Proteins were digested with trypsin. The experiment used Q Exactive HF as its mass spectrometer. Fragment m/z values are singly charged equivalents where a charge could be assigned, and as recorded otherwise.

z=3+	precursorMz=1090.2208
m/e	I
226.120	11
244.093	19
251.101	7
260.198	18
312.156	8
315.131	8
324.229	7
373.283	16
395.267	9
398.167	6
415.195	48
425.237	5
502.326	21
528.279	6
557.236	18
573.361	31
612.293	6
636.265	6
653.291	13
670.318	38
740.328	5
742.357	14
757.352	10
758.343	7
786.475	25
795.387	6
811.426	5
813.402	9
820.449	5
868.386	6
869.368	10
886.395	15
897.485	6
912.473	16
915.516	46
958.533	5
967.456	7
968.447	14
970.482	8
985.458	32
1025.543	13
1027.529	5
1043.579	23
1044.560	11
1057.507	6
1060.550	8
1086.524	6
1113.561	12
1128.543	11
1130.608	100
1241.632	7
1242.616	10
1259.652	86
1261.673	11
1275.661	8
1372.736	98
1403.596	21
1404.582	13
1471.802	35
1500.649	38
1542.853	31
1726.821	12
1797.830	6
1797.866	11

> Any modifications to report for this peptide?
No modifications to list.

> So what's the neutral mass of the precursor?
3267.641 Da, obtained as 3 × (m/z − 1.00728).

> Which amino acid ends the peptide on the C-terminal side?
Lysine, K.

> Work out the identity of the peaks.
- 260.198: y2+
- 373.283: y3+
- 502.326: y4+
- 573.361: y5+
- 786.475: y7+
- 915.516: y8+
- 1043.579: y9+
- 1130.608: y10+
- 1259.652: y11+
- 1372.736: y12+
- 1471.802: y13+
- 1542.853: y14+
- 244.093: b2+
- 315.131: b3+
- 557.236: b5+
- 670.318: b6+
- 757.352: b7+
- 886.395: b8+
- 985.458: b9+
- 1403.596: b13+
- 1500.649: b14+
- 1726.821: b16+
- 1797.866: b17+
- 1241.632: y11-H2O+
- 1242.616: y11-NH3+
- 653.291: b6-NH3+
- 740.328: b7-NH3+
- 868.386: b8-H2O+
- 869.368: b8-NH3+
- 967.456: b9-H2O+
- 324.229: int PLL
- 395.267: int PLLA

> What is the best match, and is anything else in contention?
DQANQLSEVTDSDPLLAVLESQENVAELLK
Estimated probability: 99%

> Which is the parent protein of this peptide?
Protein phosphatase 6, regulatory subunit 2a (ppp6r2a, Q5RGI5), residues 224 to 253.